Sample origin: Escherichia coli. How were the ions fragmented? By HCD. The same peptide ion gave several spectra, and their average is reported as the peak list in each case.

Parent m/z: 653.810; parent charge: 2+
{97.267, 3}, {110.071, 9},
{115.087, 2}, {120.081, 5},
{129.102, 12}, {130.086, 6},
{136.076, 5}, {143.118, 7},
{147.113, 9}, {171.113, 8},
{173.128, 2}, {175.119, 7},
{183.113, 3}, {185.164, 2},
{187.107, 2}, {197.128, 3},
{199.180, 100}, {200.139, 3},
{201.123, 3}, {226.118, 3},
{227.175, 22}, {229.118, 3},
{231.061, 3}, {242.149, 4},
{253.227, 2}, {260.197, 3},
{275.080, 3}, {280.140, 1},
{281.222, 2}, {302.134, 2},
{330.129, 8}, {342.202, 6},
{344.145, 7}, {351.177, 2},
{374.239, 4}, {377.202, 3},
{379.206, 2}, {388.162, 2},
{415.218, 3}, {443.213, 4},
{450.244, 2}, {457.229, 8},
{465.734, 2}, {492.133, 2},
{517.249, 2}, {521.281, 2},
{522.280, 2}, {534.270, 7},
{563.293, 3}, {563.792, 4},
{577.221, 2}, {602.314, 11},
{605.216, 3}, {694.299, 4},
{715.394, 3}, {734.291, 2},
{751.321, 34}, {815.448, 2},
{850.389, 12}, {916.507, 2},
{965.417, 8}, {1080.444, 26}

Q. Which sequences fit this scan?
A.
#1 LIDDVGC[+57.0215]C[+57.0215]NLK [high]

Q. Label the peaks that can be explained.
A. {"y1-H2O": 129.102, "y1-NH3": 130.086, "y1": 147.113, "a2": 199.180, "int(ID-CO)": 201.123, "b2": 227.175, "int(ID)": 229.118, "int(DD)": 231.061, "y2": 260.197, "int(C[+57.0215]N)": 275.080, "int(DDV)": 330.129, "b3": 342.202, "int(IDD)": 344.145, "y3": 374.239, "int(C[+57.0215]NL)": 388.162, "int(IDDV)": 443.213, "b4": 457.229, "int(GC[+57.0215]C[+57.0215]N)": 492.133, "y4": 534.270, "y5": 694.299, "y6-NH3": 734.291, "y6": 751.321, "y7": 850.389, "y8": 965.417, "y9": 1080.444}